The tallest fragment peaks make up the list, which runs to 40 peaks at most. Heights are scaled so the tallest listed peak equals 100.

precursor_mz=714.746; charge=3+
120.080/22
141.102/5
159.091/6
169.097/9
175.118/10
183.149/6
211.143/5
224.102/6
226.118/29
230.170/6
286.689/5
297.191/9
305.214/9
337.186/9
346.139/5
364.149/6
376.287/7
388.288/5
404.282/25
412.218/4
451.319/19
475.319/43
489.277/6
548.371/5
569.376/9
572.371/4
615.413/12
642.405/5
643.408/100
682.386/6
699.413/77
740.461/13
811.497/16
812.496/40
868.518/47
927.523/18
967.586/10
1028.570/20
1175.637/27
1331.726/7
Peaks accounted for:
ion	m/z
y_1+ +R	175.118
y_4+ +SNI	489.277
y_6+ +PI	699.413
y_7+ +I	812.496
y_8+ +D	927.523
y_9+ +T	1028.570
y_10+ +F	1175.637
y_12+ +GV	1331.726
b_1+ +[TMTpro]-V	404.282
b_2+ +A	475.319
b_3+ +P	572.371
b_4+ +A	643.408
b_5+ +P	740.461
b_6+ +A	811.497
b_7+ +G	868.518
b_8+ +V	967.586
y_6-NH3+	682.386
a_1+	376.287
a_4+	615.413
internal-AP-CO	141.102
internal-AP	169.097
internal-IP-CO	183.149
internal-IP	211.143
internal-PAG	226.118
internal-APAP	337.186
internal-FTD-H2O	346.139
internal-FTD	364.149
internal-PISN	412.218
imm. F	120.080
intact tag	305.214
What it could be:
  [TMTpro]-VAPAPAGVFTDIPISNIR, 0.99
Mods: a TMTpro tag on the N-terminus; Bond coverage: 14 of 17; Protein: Dihydrolipoyllysine-residue acetyltransferase component of pyruvate dehydrogenase complex, mitochondrial (Dlat, Q8BMF4)

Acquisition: The specimen is from Mus musculus. Experimental condition: material: chondrocytes; extract: total protein (unenriched); fraction: 11. Protein digestion was performed with trypsin. Acquisition instrument: Orbitrap Fusion Lumos.